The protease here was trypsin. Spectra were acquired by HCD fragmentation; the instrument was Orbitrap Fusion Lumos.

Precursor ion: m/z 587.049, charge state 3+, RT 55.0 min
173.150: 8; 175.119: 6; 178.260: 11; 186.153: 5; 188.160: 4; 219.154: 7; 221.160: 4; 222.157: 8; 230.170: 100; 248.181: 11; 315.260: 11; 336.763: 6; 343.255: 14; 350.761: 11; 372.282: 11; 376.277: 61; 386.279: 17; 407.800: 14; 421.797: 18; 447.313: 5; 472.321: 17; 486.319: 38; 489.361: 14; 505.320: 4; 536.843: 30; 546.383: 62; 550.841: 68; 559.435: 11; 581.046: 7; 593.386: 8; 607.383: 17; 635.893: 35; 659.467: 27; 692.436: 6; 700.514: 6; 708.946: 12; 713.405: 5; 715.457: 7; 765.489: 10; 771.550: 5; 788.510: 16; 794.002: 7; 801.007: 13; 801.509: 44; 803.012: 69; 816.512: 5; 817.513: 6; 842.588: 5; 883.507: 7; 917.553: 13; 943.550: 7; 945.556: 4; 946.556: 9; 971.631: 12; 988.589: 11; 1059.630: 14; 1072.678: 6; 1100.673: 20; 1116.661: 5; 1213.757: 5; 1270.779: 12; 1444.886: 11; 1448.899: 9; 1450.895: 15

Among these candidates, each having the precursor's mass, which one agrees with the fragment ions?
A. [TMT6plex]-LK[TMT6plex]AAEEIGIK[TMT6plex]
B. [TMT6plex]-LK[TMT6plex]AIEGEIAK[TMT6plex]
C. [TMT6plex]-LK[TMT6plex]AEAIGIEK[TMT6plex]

It is A, [TMT6plex]-LK[TMT6plex]AAEEIGIK[TMT6plex].

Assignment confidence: 99%
Fragment matches: 230.17 (intact tag), 550.84 (b6(2+)), 546.38 (y3), 376.28 (y1), 486.32 (b5(2+)), 635.89 (b8(2+)), 659.47 (y4), 1100.67 (b6), 421.80 (b4(2+)), 386.28 (b3(2+)), 607.38 (b7(2+)), 788.51 (y5), 489.36 (y2), 343.26 (b1), 1059.63 (y8), 917.55 (y6), 708.95 (y9(2+)), 1270.78 (b8), 971.63 (b5), 350.76 (b2(2+)), 315.26 (a1), 988.59 (y7), 581.05 (precursor-H2O(3+)), 1072.68 (a6), 700.51 (b2), 692.44 (b9(2+)), 842.59 (b4), 1213.76 (b7), 771.55 (b3)